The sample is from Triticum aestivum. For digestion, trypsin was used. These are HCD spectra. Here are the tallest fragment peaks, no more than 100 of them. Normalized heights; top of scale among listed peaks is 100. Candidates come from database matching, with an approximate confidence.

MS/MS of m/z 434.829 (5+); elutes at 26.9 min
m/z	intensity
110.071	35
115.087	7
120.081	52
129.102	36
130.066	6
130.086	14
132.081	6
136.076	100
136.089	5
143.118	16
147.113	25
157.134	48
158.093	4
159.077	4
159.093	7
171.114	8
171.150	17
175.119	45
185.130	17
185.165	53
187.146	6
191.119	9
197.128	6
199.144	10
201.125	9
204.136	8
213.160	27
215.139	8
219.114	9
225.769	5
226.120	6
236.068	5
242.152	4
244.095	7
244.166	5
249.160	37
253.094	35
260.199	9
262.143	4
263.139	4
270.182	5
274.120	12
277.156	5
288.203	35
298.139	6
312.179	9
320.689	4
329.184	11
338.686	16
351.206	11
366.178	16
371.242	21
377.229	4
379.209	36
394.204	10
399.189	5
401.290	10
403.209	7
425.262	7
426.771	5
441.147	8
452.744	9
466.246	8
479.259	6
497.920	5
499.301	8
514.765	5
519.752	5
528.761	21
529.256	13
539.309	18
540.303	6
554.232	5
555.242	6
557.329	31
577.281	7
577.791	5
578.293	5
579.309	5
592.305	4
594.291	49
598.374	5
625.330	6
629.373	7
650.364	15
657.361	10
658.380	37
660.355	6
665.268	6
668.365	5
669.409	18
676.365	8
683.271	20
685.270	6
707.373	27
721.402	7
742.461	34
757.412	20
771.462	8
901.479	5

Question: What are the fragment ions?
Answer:
- y1, 175.119
- y2, 312.179
- y3, 425.262
- y4, 539.309
- y5, 676.365
- y5^2+, 338.686
- y6^2+, 403.209
- y7^2+, 452.744
- b2, 253.094
- b3, 366.178
- b8^2+, 528.761
- b9^2+, 577.281
- y1-NH3, 158.093
- y6-H2O^2+, 394.204
- b8-H2O^2+, 519.752
- internal LVEH, 479.259
- immonium H, 110.071
- immonium Y, 136.076

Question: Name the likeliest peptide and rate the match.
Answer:
#1 DHLYLEREPLVEHNIHR	0.99